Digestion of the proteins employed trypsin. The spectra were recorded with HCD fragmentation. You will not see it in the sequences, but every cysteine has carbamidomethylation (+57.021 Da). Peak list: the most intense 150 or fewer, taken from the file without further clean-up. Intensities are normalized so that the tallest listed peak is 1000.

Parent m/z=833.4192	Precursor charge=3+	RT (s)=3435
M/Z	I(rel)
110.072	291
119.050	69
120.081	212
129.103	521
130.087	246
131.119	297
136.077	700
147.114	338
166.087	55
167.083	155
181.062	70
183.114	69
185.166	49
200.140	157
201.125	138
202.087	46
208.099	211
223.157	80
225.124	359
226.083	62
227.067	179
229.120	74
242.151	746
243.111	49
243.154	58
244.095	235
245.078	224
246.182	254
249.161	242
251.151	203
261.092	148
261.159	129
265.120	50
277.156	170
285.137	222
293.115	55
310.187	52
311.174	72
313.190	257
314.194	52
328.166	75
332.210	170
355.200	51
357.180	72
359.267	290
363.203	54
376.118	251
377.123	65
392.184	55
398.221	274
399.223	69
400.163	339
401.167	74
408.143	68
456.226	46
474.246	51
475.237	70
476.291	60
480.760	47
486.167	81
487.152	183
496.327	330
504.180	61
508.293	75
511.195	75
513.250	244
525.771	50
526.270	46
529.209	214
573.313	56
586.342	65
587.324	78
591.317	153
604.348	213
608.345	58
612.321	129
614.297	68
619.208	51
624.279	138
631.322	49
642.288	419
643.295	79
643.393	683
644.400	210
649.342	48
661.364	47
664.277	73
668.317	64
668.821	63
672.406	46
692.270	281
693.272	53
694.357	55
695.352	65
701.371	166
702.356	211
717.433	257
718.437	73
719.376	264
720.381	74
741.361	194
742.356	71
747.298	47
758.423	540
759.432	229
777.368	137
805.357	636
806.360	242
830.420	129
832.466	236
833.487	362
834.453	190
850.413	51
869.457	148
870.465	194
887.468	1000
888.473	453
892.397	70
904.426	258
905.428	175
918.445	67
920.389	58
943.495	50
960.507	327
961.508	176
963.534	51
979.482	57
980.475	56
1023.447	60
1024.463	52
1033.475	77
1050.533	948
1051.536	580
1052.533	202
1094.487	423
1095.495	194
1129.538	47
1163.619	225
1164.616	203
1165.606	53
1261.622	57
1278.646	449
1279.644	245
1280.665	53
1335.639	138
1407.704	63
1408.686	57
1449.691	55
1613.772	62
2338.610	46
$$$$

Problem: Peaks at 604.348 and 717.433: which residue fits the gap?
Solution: Observed 113.085, residue mass 113.084, matched to leucine or isoleucine (L/I).

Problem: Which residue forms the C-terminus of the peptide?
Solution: Lysine [K].

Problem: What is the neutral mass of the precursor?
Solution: 2497.236 Da [(m/z − 1.00728) × 3].

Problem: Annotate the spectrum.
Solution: 110.072 imm(H), 120.081 imm(F), 129.103 y1-H2O, 130.087 y1-NH3, 136.077 imm(Y), 147.114 y1, 200.140 internal-AK, 201.125 internal-LD-CO, 223.157 internal-HI-CO, 225.124 b2-NH3, 227.067 internal-ED-H2O, 229.120 internal-LD, 242.151 b2, 243.154 b2 isotope, 244.095 internal-DQ, 245.078 internal-ED, 246.182 y2, 249.161 internal-YL-CO, 251.151 internal-HI, 261.092 internal-ME, 265.120 internal-YE-CO, 277.156 internal-YL, 285.137 internal-FH, 293.115 internal-YE, 313.190 b3, 314.194 b3 isotope, 357.180 internal-LDQ, 359.267 y3, 363.203 internal-AKY, 376.118 internal-MED, 377.123 internal-MED isotope, 392.184 internal-YLD, 398.221 internal-FHI, 399.223 internal-FHI isotope, 400.163 internal-DFH, 401.167 internal-DFH isotope, 408.143 internal-YED, 476.291 internal-AKYL, 480.760 b8^2+, 496.327 y4, 504.180 internal-DQME, 513.250 internal-DFHI, 525.771 y8^2+, 526.270 y8^2+ isotope, 529.209 internal-EDFH, 573.313 y9-H2O^2+, 586.342 b5-H2O, 587.324 b5-NH3, 604.348 b5, 643.393 y5, 644.400 y5 isotope, 668.317 b11^2+, 668.821 b11^2+ isotope, 717.433 b6, 718.437 b6 isotope, 758.423 y6, 759.432 y6 isotope, 869.457 y7-H2O, 887.468 y7, 888.473 y7 isotope, 943.495 b8-NH3, 1050.533 y8, 1051.536 y8 isotope, 1052.533 y8 2nd isotope, 1163.619 y9, 1164.616 y9 isotope, 1261.622 y10-NH3, 1278.646 y10, 1279.644 y10 isotope, 1335.639 b11

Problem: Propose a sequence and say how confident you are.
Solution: {"IQAKYLDQMEDLYEDFHIVK": 0.99}

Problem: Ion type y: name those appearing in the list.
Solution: y1, y2, y3, y4, y5, y6, y7, y8, y9 and y10.

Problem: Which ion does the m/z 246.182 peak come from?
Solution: The signal at m/z 246.182 is annotated y2: the last 2 residues (VK), charge 1+.